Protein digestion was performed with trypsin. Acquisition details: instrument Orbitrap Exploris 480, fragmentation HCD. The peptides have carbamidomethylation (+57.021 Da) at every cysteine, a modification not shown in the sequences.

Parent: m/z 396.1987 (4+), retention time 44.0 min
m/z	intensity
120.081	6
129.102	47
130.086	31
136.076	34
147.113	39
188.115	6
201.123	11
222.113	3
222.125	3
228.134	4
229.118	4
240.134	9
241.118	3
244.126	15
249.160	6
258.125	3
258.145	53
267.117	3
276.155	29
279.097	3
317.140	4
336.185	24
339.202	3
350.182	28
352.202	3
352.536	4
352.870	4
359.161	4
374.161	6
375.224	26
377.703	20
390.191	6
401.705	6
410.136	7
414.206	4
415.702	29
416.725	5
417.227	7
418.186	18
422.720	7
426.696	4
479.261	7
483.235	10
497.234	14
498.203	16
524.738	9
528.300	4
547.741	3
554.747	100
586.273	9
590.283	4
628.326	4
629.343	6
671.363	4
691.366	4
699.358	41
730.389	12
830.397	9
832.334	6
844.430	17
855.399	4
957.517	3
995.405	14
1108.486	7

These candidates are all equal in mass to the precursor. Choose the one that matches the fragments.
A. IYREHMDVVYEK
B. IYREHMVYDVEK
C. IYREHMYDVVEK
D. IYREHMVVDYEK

C - IYREHMYDVVEK. Matching the b and y ions to the spectrum gives 6 for A, 8 for B, 11 for C and 6 for D.

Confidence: 99%
Labelled peaks: {"147.113": "y1", "276.155": "y2", "375.224": "y3", "188.115": "y3 2+", "699.358": "b5", "350.182": "b5 2+", "830.397": "b6", "415.702": "b6 2+", "497.234": "b7 2+", "1108.486": "b8", "554.747": "b8 2+", "129.102": "y1-H2O", "130.086": "y1-NH3", "258.145": "y2-H2O", "249.160": "a2", "671.363": "a5", "201.123": "internal VE-CO", "229.118": "internal VE", "279.097": "internal YD", "410.136": "internal MYD", "586.273": "internal YREH", "136.076": "Imm-Y"}